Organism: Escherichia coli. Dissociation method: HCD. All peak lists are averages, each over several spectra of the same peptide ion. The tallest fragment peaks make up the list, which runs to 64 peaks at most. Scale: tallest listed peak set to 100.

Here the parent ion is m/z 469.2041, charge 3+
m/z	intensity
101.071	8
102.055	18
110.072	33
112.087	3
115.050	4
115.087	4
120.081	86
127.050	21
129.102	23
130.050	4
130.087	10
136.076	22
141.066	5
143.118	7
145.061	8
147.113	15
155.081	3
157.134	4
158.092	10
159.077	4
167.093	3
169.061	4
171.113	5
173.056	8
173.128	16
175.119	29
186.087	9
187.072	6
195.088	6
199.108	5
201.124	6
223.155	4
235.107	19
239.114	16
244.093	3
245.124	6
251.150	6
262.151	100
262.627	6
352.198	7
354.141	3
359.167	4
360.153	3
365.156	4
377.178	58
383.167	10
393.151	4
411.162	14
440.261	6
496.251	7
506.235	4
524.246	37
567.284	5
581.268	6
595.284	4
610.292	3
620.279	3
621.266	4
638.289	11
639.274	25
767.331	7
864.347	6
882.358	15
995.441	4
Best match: GDTHLGGEDFDSR
ID confidence: confident
Alternatives: none found
Theoretical neutral mass: 1404.5906 Da
Source protein: Chaperone protein DnaK (dnaK, P0A6Y8)
Residues: 223-235
Order not fixed by the main ion series: G1-D2, T3-H4
Annotated peaks:
101.071	8	unknown
102.055	18	immonium E
110.072	33	immonium H
112.087	3	immonium R-NH3
115.050	4	internal GG
115.087	4	unknown
120.081	86	immonium F
127.050	21	unknown
129.102	23	unknown
130.050	4	unknown
130.087	10	unknown
136.076	22	unknown
141.066	5	unknown
143.118	7	internal LG-CO
145.061	8	a2
147.113	15	unknown
155.081	3	unknown
157.134	4	unknown
158.092	10	y1-NH3
159.077	4	internal GE-CO
167.093	3	unknown
169.061	4	internal GE-H2O
171.113	5	internal LG
173.056	8	b2
173.128	16	unknown
175.119	29	y1
186.087	9	unknown
187.072	6	internal GE
195.088	6	unknown
199.108	5	unknown
201.124	6	unknown
223.155	4	internal HL-CO
235.107	19	unknown
239.114	16	internal TH
244.093	3	internal GGE
245.124	6	y2-NH3
251.150	6	internal HL
262.151	100	y2
262.627	6	b5 2+
352.198	7	internal THL
354.141	3	internal DTH
359.167	4	y3-H2O
360.153	3	y3-NH3
365.156	4	unknown
377.178	58	y3
383.167	10	a4
393.151	4	b4-H2O
411.162	14	b4
440.261	6	unknown
496.251	7	a5
506.235	4	b5-H2O
524.246	37	b5
567.284	5	unknown
581.268	6	b6
595.284	4	unknown
610.292	3	a7
620.279	3	b7-H2O
621.266	4	y5-H2O
638.289	11	b7
639.274	25	y5
767.331	7	b8
864.347	6	b9-H2O
882.358	15	b9
995.441	4	y9